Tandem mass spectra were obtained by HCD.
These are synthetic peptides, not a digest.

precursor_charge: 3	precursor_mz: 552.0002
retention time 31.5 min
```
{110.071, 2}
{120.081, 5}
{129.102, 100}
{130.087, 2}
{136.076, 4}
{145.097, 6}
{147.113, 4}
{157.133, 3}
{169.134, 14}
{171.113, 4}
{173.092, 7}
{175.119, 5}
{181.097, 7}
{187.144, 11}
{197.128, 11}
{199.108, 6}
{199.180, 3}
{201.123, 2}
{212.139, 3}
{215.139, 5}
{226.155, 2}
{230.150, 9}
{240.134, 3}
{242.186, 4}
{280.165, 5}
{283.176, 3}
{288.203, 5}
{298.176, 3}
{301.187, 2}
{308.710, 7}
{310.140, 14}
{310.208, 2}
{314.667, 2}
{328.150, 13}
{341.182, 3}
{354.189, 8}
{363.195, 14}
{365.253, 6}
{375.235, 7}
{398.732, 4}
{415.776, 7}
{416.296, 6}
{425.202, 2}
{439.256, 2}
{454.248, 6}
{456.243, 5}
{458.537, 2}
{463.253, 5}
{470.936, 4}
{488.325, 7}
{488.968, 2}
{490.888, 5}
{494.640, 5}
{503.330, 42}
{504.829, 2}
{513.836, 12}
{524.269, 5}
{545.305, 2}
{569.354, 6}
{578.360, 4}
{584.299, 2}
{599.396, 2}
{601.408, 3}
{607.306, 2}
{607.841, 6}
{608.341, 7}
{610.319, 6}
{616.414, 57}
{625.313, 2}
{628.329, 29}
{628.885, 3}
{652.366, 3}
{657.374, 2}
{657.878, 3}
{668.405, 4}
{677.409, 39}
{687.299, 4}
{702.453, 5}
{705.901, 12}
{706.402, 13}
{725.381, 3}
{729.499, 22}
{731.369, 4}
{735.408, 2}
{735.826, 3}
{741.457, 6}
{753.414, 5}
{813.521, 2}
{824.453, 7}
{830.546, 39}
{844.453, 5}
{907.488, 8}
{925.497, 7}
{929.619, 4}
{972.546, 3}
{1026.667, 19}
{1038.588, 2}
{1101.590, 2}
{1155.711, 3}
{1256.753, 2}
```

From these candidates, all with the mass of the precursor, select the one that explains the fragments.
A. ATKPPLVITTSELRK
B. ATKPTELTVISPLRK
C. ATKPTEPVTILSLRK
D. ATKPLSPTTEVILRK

C, which is ATKPTEPVTILSLRK. The number of matched b and y ions is 8 for A, 14 for B, 28 for C and 9 for D.

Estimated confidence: very high, 99%
Fragment annotation: y1 = 147.11 | y3 = 416.30 | y4 = 503.33 | y5 = 616.41 | y5^2 = 308.71 | y6 = 729.50 | y6^2 = 365.25 | y7 = 830.55 | y7^2 = 415.78 | y8 = 929.62 | y9 = 1026.67 | y9^2 = 513.84 | y10 = 1155.71 | y10^2 = 578.36 | y11 = 1256.75 | y11^2 = 628.89 | y12^2 = 677.41 | y13^2 = 741.46 | y13^3 = 494.64 | b2 = 173.09 | b3 = 301.19 | b6 = 628.33 | b6^2 = 314.67 | b7 = 725.38 | b7^2 = 363.20 | b8 = 824.45 | b9 = 925.50 | b9^2 = 463.25 | b10 = 1038.59 | y1-18 = 129.10 | y1-17 = 130.09 | y7-17 = 813.52 | y9-18^2 = 504.83 | y10-18^2 = 569.35 | y12-18^2 = 668.41 | b3-18 = 283.18 | b6-18 = 610.32 | b7-18^2 = 354.19 | b9-18 = 907.49 | b9-18^2 = 454.25 | a2 = 145.10 | int(PV-28) = 169.13 | int(PT-28) = 171.11 | int(PT-18) = 181.10 | int(TI-28) = 187.14 | int(PV) = 197.13 | int(PT) = 199.11 | int(VT) = 201.12 | int(TK-18) = 212.14 | int(TI) = 215.14 | int(KP) = 226.16 | int(TK) = 230.15 | int(PVT-18) = 280.17 | int(PVT) = 298.18 | int(PTE-18) = 310.14 | int(PTE) = 328.15 | int(PTEP) = 425.20 | int(KPTE) = 456.24 | int(PTEPV) = 524.27